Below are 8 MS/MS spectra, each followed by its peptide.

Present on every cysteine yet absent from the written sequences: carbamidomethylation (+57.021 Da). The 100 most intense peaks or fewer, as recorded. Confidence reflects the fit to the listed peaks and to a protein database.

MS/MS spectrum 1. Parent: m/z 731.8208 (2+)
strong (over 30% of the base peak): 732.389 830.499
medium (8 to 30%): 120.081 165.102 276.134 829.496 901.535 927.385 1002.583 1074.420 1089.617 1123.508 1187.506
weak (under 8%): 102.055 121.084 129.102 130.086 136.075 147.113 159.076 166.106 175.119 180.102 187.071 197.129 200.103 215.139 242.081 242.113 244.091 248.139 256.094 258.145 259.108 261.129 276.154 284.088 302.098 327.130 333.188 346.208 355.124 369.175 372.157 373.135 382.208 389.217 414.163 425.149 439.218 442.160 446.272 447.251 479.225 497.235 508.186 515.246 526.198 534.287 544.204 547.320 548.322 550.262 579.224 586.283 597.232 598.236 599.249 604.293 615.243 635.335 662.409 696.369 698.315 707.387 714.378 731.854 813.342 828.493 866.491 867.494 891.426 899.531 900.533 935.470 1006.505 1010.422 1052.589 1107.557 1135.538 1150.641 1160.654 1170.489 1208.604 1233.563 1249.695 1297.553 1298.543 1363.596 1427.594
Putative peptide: FQLM(+15.99)NDVCYEK
How sure: near certain
Not ruled out: none in contention
Fragment matches:
102.055	imm(E)
120.081	imm(F)
121.084	imm(F) M+1
129.102	y(1)-H2O
130.086	y(1)-NH3
136.075	imm(Y)
147.113	y(1)
248.139	a(2)
258.145	y(2)-H2O
259.108	b(2)-NH3
276.134	b(2)
276.154	y(2)
389.217	b(3)
439.218	y(3)
599.249	y(4)
698.315	y(5)
813.342	y(6)
927.385	y(7)
1010.422	y(8)-CH4SO
1074.420	y(8)
1123.508	y(9)-CH4SO
1297.553	y(10)-H2O

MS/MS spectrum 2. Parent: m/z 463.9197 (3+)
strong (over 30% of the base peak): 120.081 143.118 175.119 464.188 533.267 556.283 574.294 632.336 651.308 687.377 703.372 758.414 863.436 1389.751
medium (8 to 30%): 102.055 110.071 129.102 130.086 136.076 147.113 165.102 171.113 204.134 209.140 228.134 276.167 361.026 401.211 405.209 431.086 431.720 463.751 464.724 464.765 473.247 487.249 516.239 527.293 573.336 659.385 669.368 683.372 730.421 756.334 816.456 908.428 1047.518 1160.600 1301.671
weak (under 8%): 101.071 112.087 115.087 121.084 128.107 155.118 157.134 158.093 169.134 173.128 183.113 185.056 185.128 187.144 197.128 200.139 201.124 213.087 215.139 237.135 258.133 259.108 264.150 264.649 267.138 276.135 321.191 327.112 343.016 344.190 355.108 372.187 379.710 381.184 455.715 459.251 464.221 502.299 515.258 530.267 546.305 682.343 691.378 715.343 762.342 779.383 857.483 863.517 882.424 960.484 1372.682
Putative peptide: RTSGATIAVQETR
How sure: near certain
Not ruled out: none in contention
Fragment matches:
101.071	imm(Q)
102.055	imm(E)
112.087	imm(R-NH3)
143.118	internal-AV-CO
157.134	internal-IA-CO
158.093	y(1)-NH3
171.113	internal-AV
175.119	y(1)
185.128	internal-IA
187.144	internal-TI-CO
197.128	internal-TI-H2O
200.139	internal-VQ-CO
215.139	internal-TI
228.134	internal-VQ
258.133	y(4)-H2O++
267.138	y(4)++
276.167	y(2)
344.190	b(7)++
379.710	b(8)++
405.209	y(3)
459.251	y(8)++
473.247	b(5)
515.258	y(4)-H2O
516.239	y(4)-NH3
533.267	y(4)
556.283	b(6)-H2O
574.294	b(6)
632.336	y(5)
659.385	a(7)
669.368	b(7)-H2O
687.377	b(7)
703.372	y(6)
730.421	a(8)
758.414	b(8)
816.456	y(7)
857.483	b(9)
1389.751	p

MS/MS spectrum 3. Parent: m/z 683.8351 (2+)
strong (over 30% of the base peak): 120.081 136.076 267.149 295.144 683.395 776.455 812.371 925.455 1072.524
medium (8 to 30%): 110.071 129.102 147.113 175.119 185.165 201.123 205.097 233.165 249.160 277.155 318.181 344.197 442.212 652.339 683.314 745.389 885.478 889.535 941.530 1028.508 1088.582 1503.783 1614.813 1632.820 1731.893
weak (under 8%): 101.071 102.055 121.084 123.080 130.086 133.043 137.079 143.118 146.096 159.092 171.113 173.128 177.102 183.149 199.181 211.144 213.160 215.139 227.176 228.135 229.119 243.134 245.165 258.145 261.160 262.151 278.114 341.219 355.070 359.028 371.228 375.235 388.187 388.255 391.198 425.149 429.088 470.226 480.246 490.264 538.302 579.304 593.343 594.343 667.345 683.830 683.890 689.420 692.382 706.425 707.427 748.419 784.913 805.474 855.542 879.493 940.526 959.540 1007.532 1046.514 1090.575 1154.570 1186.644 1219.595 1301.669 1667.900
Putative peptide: FFFICNYISR
How sure: near certain
Not ruled out: none in contention
Fragment matches:
120.081	imm(F)
121.084	imm(F) M+1
133.043	imm(C(cam))
136.076	imm(Y)
137.079	imm(Y) M+1
173.128	internal-IS-CO
175.119	y(1)
201.123	internal-IS
233.165	internal-FI-CO
249.160	internal-YI-CO
261.160	internal-FI
262.151	y(2)
267.149	a(2)
277.155	internal-YI
278.114	internal-NY
295.144	b(2)
375.235	y(3)
391.198	internal-NYI
442.212	b(3)
538.302	y(4)
652.339	y(5)
683.830	p++
812.371	y(6)
925.455	y(7)
1072.524	y(8)
1219.595	y(9)

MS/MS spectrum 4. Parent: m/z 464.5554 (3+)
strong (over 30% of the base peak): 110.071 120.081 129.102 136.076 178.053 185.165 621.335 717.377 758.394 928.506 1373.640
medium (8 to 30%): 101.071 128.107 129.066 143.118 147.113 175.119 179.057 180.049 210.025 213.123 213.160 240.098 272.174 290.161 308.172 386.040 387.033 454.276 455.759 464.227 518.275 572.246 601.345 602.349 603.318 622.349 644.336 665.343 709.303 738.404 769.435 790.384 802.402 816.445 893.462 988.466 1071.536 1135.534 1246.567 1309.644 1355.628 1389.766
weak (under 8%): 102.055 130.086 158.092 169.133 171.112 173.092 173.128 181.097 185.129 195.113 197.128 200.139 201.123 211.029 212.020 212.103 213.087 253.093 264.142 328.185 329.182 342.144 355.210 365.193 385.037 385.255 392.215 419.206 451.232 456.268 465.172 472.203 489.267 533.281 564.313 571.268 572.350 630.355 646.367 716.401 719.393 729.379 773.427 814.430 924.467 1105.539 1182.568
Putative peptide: QQFADHFVM(+15.99)PR
How sure: near certain
Not ruled out: none in contention
Fragment matches:
101.071	a(1)
110.071	imm(H)
120.081	imm(F)
158.092	y(1)-NH3
175.119	y(1)
240.098	b(2)-NH3
272.174	y(2)
355.210	y(3)-CH4SO
419.206	y(3)
454.276	y(4)-CH4SO
518.275	y(4)
572.246	b(5)-H2O
601.345	y(5)-CH4SO
665.343	y(5)
709.303	b(6)-H2O
738.404	y(6)-CH4SO
802.402	y(6)
924.467	y(8)-CH4SO
988.466	y(8)
1071.536	y(9)-CH4SO
1135.534	y(9)
1246.567	y(10)-NH3

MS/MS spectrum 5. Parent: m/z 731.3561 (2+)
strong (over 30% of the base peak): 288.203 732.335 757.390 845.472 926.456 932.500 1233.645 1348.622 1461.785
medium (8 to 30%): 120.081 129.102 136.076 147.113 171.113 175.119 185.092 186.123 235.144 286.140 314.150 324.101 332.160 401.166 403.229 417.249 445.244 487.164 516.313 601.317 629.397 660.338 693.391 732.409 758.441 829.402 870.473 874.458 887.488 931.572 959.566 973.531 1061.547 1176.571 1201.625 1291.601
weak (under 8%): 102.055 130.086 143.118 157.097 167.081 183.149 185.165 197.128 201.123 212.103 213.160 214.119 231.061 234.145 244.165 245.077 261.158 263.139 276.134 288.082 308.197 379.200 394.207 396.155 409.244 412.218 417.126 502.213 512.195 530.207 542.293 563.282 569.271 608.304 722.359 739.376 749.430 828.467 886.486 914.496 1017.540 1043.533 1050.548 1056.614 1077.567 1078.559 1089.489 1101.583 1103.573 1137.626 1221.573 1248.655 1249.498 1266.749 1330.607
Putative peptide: LGDDESSELLDIR
How sure: near certain
Not ruled out: none in contention
Fragment matches:
102.055	imm(E)
143.118	a(2)
171.113	b(2)
175.119	y(1)
286.140	b(3)
288.082	internal-GDD
288.203	y(2)
401.166	b(4)
403.229	y(3)
417.126	internal-GDDE
502.213	a(5)
512.195	b(5)-H2O
516.313	y(4)
530.207	b(5)
629.397	y(5)
758.441	y(6)
845.472	y(7)
914.496	y(8)-H2O
932.500	y(8)
1043.533	y(9)-H2O
1061.547	y(9)
1176.571	y(10)
1291.601	y(11)
1330.607	y(12)-H2O
1348.622	y(12)

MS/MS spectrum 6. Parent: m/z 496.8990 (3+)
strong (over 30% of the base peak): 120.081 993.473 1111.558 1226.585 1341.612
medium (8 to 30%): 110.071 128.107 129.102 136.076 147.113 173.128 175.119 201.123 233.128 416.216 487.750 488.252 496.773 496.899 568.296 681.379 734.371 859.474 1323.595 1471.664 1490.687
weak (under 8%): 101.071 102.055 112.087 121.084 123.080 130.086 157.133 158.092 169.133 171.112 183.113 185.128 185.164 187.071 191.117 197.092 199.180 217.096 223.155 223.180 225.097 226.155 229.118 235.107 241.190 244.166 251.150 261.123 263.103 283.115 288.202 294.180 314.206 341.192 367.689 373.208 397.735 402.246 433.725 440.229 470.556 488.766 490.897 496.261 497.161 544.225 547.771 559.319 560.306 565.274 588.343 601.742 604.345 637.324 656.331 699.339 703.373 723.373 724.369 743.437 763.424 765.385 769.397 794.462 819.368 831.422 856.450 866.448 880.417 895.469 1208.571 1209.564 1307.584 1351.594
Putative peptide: FDDHDRDSVNLR
How sure: near certain
Not ruled out: none in contention
Fragment matches:
110.071	imm(H)
112.087	imm(R-NH3)
120.081	imm(F)
121.084	imm(F) M+1
158.092	y(1)-NH3
175.119	y(1)
235.107	a(2)
263.103	b(2)
288.202	y(2)
402.246	y(3)
487.750	y(8)++
488.252	y(8)++ M+1
490.897	p-H2O+++
496.899	p+++
544.225	b(9)++
547.771	y(9)-NH3++
588.343	y(5)
703.373	y(6)
859.474	y(7)
1111.558	y(9)
1208.571	y(10)-H2O
1209.564	y(10)-NH3
1226.585	y(10)
1323.595	y(11)-H2O
1341.612	y(11)

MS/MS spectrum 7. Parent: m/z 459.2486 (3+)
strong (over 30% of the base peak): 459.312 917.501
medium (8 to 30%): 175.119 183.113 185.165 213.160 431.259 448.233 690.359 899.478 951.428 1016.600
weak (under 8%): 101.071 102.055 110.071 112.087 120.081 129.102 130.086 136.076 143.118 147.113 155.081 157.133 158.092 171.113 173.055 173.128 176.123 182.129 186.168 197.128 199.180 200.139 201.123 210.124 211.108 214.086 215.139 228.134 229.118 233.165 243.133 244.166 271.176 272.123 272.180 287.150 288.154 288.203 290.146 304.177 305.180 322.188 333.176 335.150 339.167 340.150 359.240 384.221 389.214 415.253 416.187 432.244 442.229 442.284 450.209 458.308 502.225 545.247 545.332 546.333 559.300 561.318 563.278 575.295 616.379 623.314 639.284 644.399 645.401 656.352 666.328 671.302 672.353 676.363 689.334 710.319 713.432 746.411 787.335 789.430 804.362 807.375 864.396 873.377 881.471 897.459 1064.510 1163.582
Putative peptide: VIVISGPAHPDDR
How sure: near certain
Not ruled out: none in contention
Fragment matches:
110.071	imm(H)
112.087	imm(R-NH3)
158.092	y(1)-NH3
175.119	y(1)
176.123	y(1) M+1
185.165	a(2)
186.168	a(2) M+1
213.160	b(2)
290.146	y(2)
502.225	y(4)
639.284	y(5)
710.319	y(6)
807.375	y(7)
864.396	y(8)
951.428	y(9)
1064.510	y(10)
1163.582	y(11)

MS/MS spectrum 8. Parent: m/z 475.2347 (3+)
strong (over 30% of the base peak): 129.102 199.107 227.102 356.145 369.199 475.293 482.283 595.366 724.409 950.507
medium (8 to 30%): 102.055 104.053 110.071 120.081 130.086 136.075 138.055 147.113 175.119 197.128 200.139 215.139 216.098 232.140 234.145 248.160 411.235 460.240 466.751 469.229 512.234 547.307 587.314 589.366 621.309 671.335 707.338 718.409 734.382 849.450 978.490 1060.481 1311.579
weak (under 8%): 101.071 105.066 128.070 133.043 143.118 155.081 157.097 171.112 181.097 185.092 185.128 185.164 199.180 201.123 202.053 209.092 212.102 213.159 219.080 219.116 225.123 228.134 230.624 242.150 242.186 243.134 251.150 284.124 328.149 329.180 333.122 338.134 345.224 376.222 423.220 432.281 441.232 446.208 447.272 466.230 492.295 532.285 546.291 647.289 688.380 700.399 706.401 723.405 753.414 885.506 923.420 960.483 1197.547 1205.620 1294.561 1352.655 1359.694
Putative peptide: AM(+15.99)NLEMESNLKK
How sure: very likely
Not ruled out: none in contention
Fragment matches:
102.055	imm(E)
104.053	imm(M)
129.102	y(1)-H2O
130.086	y(1)-NH3
147.113	y(1)
155.081	b(2)-CH4SO
219.080	b(2)
333.122	b(3)
446.208	b(4)
469.229	p-H2O+++
546.291	y(9)++
589.366	y(5)
700.399	y(6)-H2O
718.409	y(6)
849.450	y(7)
960.483	y(8)-H2O
978.490	y(8)
1205.620	y(10)
1352.655	y(11)

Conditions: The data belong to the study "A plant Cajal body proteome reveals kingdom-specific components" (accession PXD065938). Origin (species): Nicotiana benthamiana. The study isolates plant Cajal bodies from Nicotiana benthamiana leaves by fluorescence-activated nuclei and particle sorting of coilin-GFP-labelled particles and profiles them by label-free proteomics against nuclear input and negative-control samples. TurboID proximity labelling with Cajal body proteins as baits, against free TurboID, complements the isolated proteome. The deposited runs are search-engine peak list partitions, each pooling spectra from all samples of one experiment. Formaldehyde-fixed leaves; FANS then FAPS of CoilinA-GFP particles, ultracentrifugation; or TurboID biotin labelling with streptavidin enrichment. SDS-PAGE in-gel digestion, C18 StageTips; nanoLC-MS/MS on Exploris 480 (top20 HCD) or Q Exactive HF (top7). Proteolysis: trypsin. Fragment peaks have been charge-reduced to 1+ wherever their charge could be determined.